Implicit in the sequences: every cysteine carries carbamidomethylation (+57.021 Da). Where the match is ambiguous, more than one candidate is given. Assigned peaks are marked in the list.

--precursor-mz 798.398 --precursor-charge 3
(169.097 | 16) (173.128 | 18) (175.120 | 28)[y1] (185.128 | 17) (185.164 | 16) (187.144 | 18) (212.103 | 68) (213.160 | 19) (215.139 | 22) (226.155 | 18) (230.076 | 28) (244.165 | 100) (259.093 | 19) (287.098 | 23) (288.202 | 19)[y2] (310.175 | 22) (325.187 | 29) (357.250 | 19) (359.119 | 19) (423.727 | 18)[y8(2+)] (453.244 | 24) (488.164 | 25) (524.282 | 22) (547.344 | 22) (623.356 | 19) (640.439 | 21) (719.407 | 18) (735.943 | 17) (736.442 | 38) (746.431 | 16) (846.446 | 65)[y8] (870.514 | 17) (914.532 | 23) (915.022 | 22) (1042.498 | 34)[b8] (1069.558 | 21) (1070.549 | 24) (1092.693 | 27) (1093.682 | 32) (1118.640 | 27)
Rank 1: AYLREDFFWAFTPAAGDFIR [tentative, 60%]; alternatively none of these [tentative, 40%]
Observed mass: 2392.172 Da

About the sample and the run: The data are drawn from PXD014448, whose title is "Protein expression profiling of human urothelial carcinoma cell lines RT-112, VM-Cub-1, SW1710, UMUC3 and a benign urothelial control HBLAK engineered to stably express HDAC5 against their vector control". Source species: Homo sapiens. Conditions of this sample: strain: SW1710; material: cultured cells; genotype: HDAC5 overexpression (lentiviral); health: urothelial carcinoma; medium: DMEM GlutaMAX with 10% fetal calf serum. Digest: trypsin. Fragmentation by HCD; spectra measured on Q Exactive.